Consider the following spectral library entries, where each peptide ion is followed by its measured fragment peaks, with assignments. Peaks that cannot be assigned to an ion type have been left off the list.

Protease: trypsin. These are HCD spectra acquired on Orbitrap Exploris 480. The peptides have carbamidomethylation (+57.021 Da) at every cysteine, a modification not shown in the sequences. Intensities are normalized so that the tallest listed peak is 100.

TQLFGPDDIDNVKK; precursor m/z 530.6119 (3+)
120.081	54.2 [immonium F]
129.102	36.9 [y1-H2O]
147.113	24.7 [y1]
213.086	21.8 [b2-NH3]
230.113	100.0 [b2]
343.198	20.5 [b3]
522.271	47.8 [y9 2+]
550.782	60.4 [y10 2+]
603.346	34.5 [y5]
624.317	37.9 [y11 2+]
831.457	18.6 [y7]
946.482	18.3 [y8]
1043.532	16.0 [y9]
1100.557	48.1 [y10]
ID confidence: 99%

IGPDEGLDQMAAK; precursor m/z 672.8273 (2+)
129.102	17.0 [y1-H2O]
147.113	25.6 [y1]
171.113	14.9 [b2]
218.149	19.3 [y2]
270.109	22.9 [internal GPD]
289.188	14.0 [y3]
300.154	14.2 [internal EGL]
342.128	17.5 [internal PDE]
399.151	16.0 [internal GPDE]
548.285	13.9 [y5]
587.772	100.0 [y11 2+]
616.283	46.1 [y12 2+]
663.310	31.4 [y6]
776.399	13.5 [y7]
833.417	73.7 [y8]
962.459	38.9 [y9]
1077.486	38.2 [y10]
1174.540	15.1 [y11]
1231.563	31.1 [y12]
ID confidence: 99%

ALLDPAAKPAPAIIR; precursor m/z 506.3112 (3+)
141.102	5.9 [internal PA-CO]
157.133	86.3 [a2]
169.097	15.7 [internal PA]
175.119	13.5 [y1]
185.128	46.5 [b2]
200.139	16.5 [internal AK]
240.134	20.4 [internal PAA]
284.123	8.7 [internal DPA]
355.160	8.1 [internal DPAA]
368.229	15.4 [internal PAAK]
552.847	60.2 [y11 2+]
569.378	8.7 [y5]
610.363	13.4 [y12 2+]
666.903	20.8 [y13 2+]
737.466	100.0 [y7]
865.557	10.9 [y8]
936.598	8.3 [y9]
ID confidence: 99%